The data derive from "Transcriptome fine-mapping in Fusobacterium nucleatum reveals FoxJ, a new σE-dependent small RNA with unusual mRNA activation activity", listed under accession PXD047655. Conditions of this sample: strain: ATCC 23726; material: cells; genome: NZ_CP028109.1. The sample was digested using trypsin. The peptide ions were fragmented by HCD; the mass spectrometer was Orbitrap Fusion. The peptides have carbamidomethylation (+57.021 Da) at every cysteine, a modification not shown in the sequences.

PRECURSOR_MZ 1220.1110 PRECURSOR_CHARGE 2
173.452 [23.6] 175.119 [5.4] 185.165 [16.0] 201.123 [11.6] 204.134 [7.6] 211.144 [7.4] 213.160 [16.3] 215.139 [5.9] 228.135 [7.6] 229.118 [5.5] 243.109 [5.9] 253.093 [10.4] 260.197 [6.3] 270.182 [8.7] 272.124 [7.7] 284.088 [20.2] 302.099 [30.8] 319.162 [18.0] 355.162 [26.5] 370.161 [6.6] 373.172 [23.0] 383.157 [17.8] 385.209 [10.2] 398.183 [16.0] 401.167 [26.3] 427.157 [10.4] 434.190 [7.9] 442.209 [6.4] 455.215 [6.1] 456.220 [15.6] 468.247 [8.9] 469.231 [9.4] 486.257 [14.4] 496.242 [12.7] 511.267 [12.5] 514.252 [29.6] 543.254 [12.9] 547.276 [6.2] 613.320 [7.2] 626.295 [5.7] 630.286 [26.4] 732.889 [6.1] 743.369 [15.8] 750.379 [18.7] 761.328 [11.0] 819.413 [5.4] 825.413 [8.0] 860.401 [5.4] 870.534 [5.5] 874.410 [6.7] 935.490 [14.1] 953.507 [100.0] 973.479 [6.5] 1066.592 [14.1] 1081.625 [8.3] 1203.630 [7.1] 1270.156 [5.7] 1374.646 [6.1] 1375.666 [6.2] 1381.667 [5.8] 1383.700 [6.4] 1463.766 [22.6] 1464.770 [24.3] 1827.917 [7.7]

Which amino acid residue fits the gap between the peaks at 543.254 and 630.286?
The observed gap, 87.032, agrees with the residue mass of serine (S), 87.032.

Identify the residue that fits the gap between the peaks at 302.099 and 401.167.
Measured gap 99.068 versus residue mass 99.068: a match to valine (V).

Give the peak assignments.
mz,ion
204.134,y2 +GK
319.162,y3 +D
456.220,y4 +H
543.254,y5 +S
630.286,y6 +S
743.369,y7 +I
953.507,y9 +PI
1066.592,y10 +I
1463.766,y13 +PYH
302.099,b3 +EGD
401.167,b4 +V
514.252,b5 +L
613.320,b6 +V
935.490,y9-H2O
284.088,b3-H2O
383.157,b4-H2O
496.242,b5-H2O
373.172,a4
486.257,a5
185.165,internal-VL-CO
201.123,internal-VT
211.144,internal-IP
213.160,internal-VL
253.093,internal-HD
272.124,internal-GDV
385.209,internal-GDVL
398.183,internal-PYH
427.157,internal-SSHD
511.267,internal-PYHI
1464.770,y13+i

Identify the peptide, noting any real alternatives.
EGDVLVTFDPYHIPIISSHDGK [near certain]

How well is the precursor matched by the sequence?
Calc. m/z 1220.1132, error -1.8 ppm.

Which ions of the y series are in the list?
y2, y3, y4, y5, y6, y7, y9, y10 and y13.

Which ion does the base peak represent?
m/z 953.507 is labelled y9, which refers to the last 9 residues (PIISSHDGK), charge 1+.